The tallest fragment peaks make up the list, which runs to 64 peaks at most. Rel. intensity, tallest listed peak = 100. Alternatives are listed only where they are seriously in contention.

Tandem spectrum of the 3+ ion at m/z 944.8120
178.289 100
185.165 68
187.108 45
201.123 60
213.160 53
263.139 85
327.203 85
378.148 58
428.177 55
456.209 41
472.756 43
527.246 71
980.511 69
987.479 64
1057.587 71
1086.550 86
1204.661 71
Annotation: 185.165 = a2, 201.123 = y4-NH3²⁺, 213.160 = b2, 263.139 = internal-VY, 327.203 = b3, 456.209 = internal-PTEQ, 472.756 = y9²⁺, 527.246 = internal-PTEQA, 987.479 = b9, 1057.587 = y10, 1086.550 = b10, 1204.661 = y11
Likeliest peptide: VLNMVDLSDVYMTFFLPTEQAGTLK, 90%
Mods: none
Precursor neutral mass: 2831.414 Da

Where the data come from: Sample species: Escherichia coli. The sample: run type: fraction series; strain: K12; material: affinity pull-down eluate from cell lysate; genotype: SPA-tagged nusG; treatment: anti-FLAG pull-down, bait NusG; extract: sulfo-SDA crosslinked tryptic peptides, peptide size exclusion fraction; fraction: SEC fraction 06. Cleavage enzyme: trypsin. MS used: Orbitrap Fusion Lumos.